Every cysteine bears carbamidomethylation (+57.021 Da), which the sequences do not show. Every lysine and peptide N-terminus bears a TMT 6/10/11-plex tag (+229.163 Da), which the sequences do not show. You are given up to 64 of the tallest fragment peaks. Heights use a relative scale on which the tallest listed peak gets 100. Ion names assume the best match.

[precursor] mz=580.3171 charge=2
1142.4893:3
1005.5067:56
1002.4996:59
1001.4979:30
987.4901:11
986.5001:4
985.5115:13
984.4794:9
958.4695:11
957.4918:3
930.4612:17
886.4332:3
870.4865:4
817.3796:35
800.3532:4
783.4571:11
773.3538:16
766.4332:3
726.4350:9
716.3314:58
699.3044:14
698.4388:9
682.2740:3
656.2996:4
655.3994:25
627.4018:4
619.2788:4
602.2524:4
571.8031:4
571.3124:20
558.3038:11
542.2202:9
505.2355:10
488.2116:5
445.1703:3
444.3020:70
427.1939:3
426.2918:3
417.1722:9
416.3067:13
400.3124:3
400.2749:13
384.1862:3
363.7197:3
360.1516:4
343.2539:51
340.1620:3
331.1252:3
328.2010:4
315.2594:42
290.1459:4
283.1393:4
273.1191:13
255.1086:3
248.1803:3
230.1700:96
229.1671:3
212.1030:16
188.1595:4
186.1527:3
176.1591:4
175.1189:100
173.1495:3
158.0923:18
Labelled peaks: 175.1189 is y(1); 290.1459 is y(2); 505.2355 is y(5); 619.2788 is y(6); 716.3314 is y(7); 817.3796 is y(8); 343.2539 is b(1); 444.3020 is b(2); 655.3994 is b(4); 726.4350 is b(5); 783.4571 is b(6); 870.4865 is b(7); 985.5115 is b(8); 158.0923 is y(1)-NH3; 273.1191 is y(2)-NH3; 360.1516 is y(3)-NH3; 417.1722 is y(4)-NH3; 488.2116 is y(5)-NH3; 602.2524 is y(6)-NH3; 699.3044 is y(7)-NH3; 800.3532 is y(8)-NH3; 426.2918 is b(2)-H2O; 766.4332 is b(6)-NH3; 315.2594 is a(1); 416.3067 is a(2); 627.4018 is a(4); 698.4388 is a(5); 571.3124 is precursor-H2O++; 571.8031 is precursor-NH3++; 212.1030 is internal-PN; 283.1393 is internal-PNA; 331.1252 is internal-AGSD; 340.1620 is internal-PNAG; 384.1862 is internal-TPNA; 427.1939 is internal-PNAGS; 542.2202 is internal-PNAGSD; 230.1700 is intact tag
Ranked matches:
  LTPNAGSDR	0.99
Calculated mass: 1158.6196 Da; Precursor error: +0.0 ppm; Protein match: E3 SUMO-protein ligase RanBP2 (RANBP2, P49792); Protein positions: 1254-1262

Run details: Taxonomy: Homo sapiens. Conditions of this sample: material: lung tissue; clinical group: never-smoker lung adenocarcinoma without EGFR or ALK alteration; extract: tryptic peptides, high-pH reversed-phase fraction, global proteome; fraction: 15. Enzyme: trypsin. Note that the data were acquired on Q Exactive with HCD fragmentation.